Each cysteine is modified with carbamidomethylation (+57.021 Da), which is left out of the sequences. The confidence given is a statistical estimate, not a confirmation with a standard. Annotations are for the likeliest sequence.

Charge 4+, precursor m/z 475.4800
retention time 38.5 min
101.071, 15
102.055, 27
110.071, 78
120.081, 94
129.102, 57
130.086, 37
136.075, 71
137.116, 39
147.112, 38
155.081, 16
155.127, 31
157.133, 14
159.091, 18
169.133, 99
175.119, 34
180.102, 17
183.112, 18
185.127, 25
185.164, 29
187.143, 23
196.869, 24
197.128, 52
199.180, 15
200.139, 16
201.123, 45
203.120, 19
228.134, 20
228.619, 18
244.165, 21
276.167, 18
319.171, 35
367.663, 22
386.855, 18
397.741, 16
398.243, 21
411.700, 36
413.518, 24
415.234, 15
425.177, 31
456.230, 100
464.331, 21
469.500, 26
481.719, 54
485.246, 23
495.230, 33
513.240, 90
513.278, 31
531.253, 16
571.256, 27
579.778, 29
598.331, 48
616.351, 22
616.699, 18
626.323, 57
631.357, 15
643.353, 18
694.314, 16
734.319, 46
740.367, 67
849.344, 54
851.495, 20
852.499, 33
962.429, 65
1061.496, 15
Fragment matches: 175.119 -> y1, 319.171 -> y3, 456.230 -> y4, 228.619 -> y4++, 571.256 -> y5, 734.319 -> y6, 367.663 -> y6++, 849.344 -> y7, 425.177 -> y7++, 962.429 -> y8, 481.719 -> y8++, 1061.496 -> y9, 531.253 -> y9++, 579.778 -> y10++, 386.855 -> y10+++, 513.240 -> b5, 626.323 -> b6, 740.367 -> b7, 495.230 -> b5-H2O, 485.246 -> a5, 598.331 -> a6, 155.081 -> int(GP), 169.133 -> int(PV-CO), 183.112 -> int(SL-H2O), 197.128 -> int(PV), 200.139 -> int(LN-CO), 201.123 -> int(SL), 228.134 -> int(LN), 110.071 -> Imm-H, 136.075 -> Imm-Y
Rank 1: DRGPSLNPVLDYDHGSR picked at isotope +1
Certainty: 0.80
Other possibilities: DRGPSLN(deam)PVLDYDHGSR [0.10]
The 1 Da shift has two readings: isotope or deamidation.
Neutral mass: 1897.891 Da (M+1 peak)

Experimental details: The specimen is from Homo sapiens. The experiment used HCD for fragmentation.